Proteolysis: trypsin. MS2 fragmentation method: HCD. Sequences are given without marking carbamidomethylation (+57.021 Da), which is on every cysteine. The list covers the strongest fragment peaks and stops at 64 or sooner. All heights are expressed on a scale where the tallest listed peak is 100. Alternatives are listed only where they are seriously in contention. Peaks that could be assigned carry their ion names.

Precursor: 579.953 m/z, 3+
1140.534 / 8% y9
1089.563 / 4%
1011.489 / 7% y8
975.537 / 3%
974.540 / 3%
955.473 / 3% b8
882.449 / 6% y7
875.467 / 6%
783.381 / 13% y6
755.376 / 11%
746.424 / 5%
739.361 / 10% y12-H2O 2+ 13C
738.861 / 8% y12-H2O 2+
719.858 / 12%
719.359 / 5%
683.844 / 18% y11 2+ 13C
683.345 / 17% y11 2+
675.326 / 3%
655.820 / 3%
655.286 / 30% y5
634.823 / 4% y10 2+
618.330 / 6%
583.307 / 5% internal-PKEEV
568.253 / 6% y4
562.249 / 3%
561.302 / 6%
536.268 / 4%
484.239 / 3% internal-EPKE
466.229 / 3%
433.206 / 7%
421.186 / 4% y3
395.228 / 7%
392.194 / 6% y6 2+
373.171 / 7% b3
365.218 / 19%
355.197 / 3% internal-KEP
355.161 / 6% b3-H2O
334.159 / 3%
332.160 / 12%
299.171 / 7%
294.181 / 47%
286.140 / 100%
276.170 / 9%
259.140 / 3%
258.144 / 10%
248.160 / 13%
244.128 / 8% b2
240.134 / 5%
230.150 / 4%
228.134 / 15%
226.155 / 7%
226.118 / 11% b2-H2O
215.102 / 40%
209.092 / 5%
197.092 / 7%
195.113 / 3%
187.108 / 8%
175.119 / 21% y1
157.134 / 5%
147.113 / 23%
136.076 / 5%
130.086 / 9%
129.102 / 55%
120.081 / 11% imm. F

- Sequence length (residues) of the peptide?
  14 residues in total.

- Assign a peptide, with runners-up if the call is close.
  1) DKEPKEEVKSFMDR: 99%

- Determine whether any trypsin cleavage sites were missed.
  The missed-cleavage count is 3, with no cut after K2, K5 and K9.

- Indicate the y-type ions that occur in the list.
  y1, y3, y4, y5, y6, y7, y8, y9, y10 and y11.

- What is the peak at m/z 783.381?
  The ion observed at m/z 783.381 is y6. It represents the last 6 residues (KSFMDR), charge 1+.